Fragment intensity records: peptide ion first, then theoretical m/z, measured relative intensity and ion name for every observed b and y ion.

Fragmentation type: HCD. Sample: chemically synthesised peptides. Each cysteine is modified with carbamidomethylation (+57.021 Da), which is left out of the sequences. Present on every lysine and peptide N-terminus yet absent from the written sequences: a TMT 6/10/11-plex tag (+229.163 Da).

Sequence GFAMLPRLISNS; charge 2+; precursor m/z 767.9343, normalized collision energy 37
1. 220.09  5.6 [y2]
2. 287.19  27.8 [b1]
3. 434.26  27.8 [b2]
4. 501.79  27.8 [b7^2]
5. 505.30  33.3 [b3]
6. 558.33  11.1 [b8^2]
7. 614.88  11.1 [b9^2]
8. 636.34  61.1 [b4]
9. 658.39  11.1 [b10^2]
10. 715.41  33.3 [b11^2]
11. 749.42  100.0 [b5]
12. 786.45  27.8 [y7]
13. 899.53  11.1 [y8]
14. 1030.57  16.7 [y9]
15. 1101.61  22.2 [y10]
16. 1248.68  5.6 [y11]

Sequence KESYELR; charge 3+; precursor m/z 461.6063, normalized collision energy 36
1. 175.12  43.0 [y1]
2. 288.20  73.0 [y2]
3. 294.22  6.0 [b1^2]
4. 358.74  12.0 [b2^2]
5. 402.26  23.0 [b3^2]
6. 417.25  3.0 [y3]
7. 483.79  33.0 [b4^2]
8. 548.31  100.0 [b5^2]
9. 580.31  6.0 [y4]
10. 604.85  19.0 [b6^2]
11. 667.34  16.0 [y5]
12. 796.38  11.0 [y6]
13. 966.57  3.0 [b4]

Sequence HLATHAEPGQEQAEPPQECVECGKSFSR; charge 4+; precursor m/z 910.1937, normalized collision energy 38
1. 175.12  4.0 [y1]
2. 262.15  1.0 [y2]
3. 326.70  1.0 [b4^2]
4. 367.23  8.0 [b1]
5. 395.23  25.0 [b5^2]
6. 430.75  17.0 [b6^2]
7. 480.31  10.0 [b2]
8. 495.27  31.0 [b7^2]
9. 535.78  3.0 [y7^2]
10. 543.80  3.0 [b8^2]
11. 551.35  15.0 [b3]
12. 572.31  4.0 [b9^2]
13. 600.31  2.0 [y8^2]
14. 604.96  3.0 [y13^3]
15. 636.34  8.0 [b10^2]
16. 637.31  12.0 [y14^3]
17. 649.84  1.0 [y9^2]
18. 652.40  21.0 [b4]
19. 700.86  8.0 [b11^2]
20. 729.86  5.0 [y10^2]
21. 764.89  8.0 [b12^2]
22. 789.46  12.0 [b5]
23. 794.38  5.0 [y11^2]
24. 800.41  6.0 [b13^2]
25. 858.41  6.0 [y12^2]
26. 860.49  15.0 [b6]
27. 864.93  3.0 [b14^2]
28. 883.75  2.0 [y21^3]
29. 906.93  25.0 [y13^2]
30. 955.46  100.0 [y14^2]
31. 989.54  34.0 [b7]
32. 1019.98  9.0 [y15^2]
33. 1055.50  8.0 [y16^2]
34. 1070.56  4.0 [y7]
35. 1119.53  3.0 [y17^2]
36. 1143.61  1.0 [b9]
37. 1184.05  5.0 [y18^2]
38. 1199.60  2.0 [y8]
39. 1298.67  2.0 [y9]
40. 1325.12  6.0 [y21^2]
41. 1909.91  2.0 [y14]

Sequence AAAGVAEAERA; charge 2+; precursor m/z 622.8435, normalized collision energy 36
1. 246.16  74.0 [y2]
2. 301.21  100.0 [b1]
3. 372.24  66.0 [b2]
4. 375.20  19.0 [y3]
5. 443.28  38.0 [b3]
6. 446.24  77.0 [y4]
7. 500.30  40.0 [b4]
8. 575.28  6.0 [y5]
9. 578.32  39.0 [b10^2]
10. 599.37  68.0 [b5]
11. 646.32  12.0 [y6]
12. 670.41  44.0 [b6]
13. 745.38  4.0 [y7]
14. 799.45  44.0 [b7]
15. 802.41  21.0 [y8]
16. 870.49  16.0 [b8]
17. 873.44  25.0 [y9]
18. 944.48  33.0 [y10]
19. 999.53  16.0 [b9]

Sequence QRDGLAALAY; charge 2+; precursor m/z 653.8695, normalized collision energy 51
1. 182.08  100.0 [y1]
2. 253.12  20.4 [y2]
3. 358.23  46.9 [b1]
4. 400.23  51.0 [b5^2]
5. 435.75  55.1 [b6^2]
6. 471.27  6.1 [b7^2]
7. 514.33  20.4 [b2]
8. 629.36  22.4 [b3]
9. 686.38  34.7 [b4]
10. 799.46  59.2 [b5]
11. 870.50  65.3 [b6]
12. 941.54  16.3 [b7]

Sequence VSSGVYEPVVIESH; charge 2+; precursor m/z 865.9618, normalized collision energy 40
1. 156.08  100.0 [y1]
2. 243.11  46.0 [y2]
3. 329.24  25.0 [b1]
4. 372.15  10.0 [y3]
5. 416.27  13.0 [b2]
6. 485.24  5.0 [y4]
7. 503.30  11.0 [b3]
8. 560.32  47.0 [b4]
9. 584.30  2.0 [y5]
10. 659.39  87.0 [b5]
11. 822.46  44.0 [b6]
12. 951.50  69.0 [b7]
13. 1048.55  9.0 [b8]
14. 1147.62  9.0 [b9]
15. 1246.69  2.0 [b10]

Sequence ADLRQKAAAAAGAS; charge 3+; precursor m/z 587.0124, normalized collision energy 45
1. 106.05  25.0 [y1]
2. 177.09  15.0 [y2]
3. 234.11  2.0 [y3]
4. 301.21  16.0 [b1]
5. 343.21  4.0 [b4^2]
6. 407.24  1.0 [b5^2]
7. 416.23  100.0 [b2]
8. 529.32  8.0 [b3]
9. 585.87  2.0 [b6^2]
10. 615.86  2.0 [y11^2]
11. 621.39  6.0 [b7^2]
12. 656.91  14.0 [b8^2]
13. 672.40  9.0 [y12^2]
14. 685.42  5.0 [b4]
15. 692.43  18.0 [b9^2]
16. 727.95  14.0 [b10^2]
17. 763.46  4.0 [b11^2]
18. 791.98  5.0 [b12^2]
19. 813.48  3.0 [b5]

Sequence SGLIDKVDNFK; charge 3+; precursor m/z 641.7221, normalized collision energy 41
1. 317.20  30.0 [b1]
2. 374.22  33.0 [b2]
3. 376.28  100.0 [y1]
4. 487.31  64.0 [b3]
5. 523.34  33.0 [y2]
6. 536.84  19.0 [b6^2]
7. 586.38  12.0 [b7^2]
8. 600.39  29.0 [b4]
9. 604.87  71.0 [y6^2]
10. 637.39  92.0 [y3]
11. 643.89  74.0 [b8^2]
12. 662.39  11.0 [y7^2]
13. 700.91  18.0 [b9^2]
14. 715.42  96.0 [b5]
15. 718.93  9.0 [y8^2]
16. 752.41  36.0 [y4]
17. 774.45  5.0 [b10^2]
18. 803.98  9.0 [y10^2]
19. 851.48  21.0 [y5]

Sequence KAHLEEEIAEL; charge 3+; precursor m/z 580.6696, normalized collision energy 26
1. 132.10  12.0 [y1]
2. 261.14  4.0 [y2]
3. 332.18  2.0 [y3]
4. 398.27  2.0 [b3^2]
5. 454.81  3.0 [b4^2]
6. 519.33  6.0 [b5^2]
7. 583.85  9.0 [b6^2]
8. 648.37  100.0 [b7^2]
9. 704.91  63.0 [b8^2]
10. 740.43  63.0 [b9^2]
11. 804.95  29.0 [b10^2]

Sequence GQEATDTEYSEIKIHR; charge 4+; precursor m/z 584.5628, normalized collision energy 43
1. 175.12  50.0 [y1]
2. 287.19  18.0 [b1]
3. 312.18  11.0 [y2]
4. 391.76  9.0 [y4^2]
5. 415.25  54.0 [b2]
6. 425.26  7.0 [y3]
7. 448.31  15.0 [y5^2]
8. 512.83  8.0 [y6^2]
9. 544.29  100.0 [b3]
10. 556.34  40.0 [y7^2]
11. 574.31  2.0 [y12^3]
12. 615.33  40.0 [b4]
13. 637.87  47.0 [y8^2]
14. 702.40  16.0 [y9^2]
15. 716.38  7.0 [b5]
16. 752.92  15.0 [y10^2]
17. 810.43  8.0 [y11^2]
18. 831.40  17.0 [b6]
19. 860.96  3.0 [y12^2]
20. 1012.53  2.0 [b14^2]
21. 1111.68  3.0 [y7]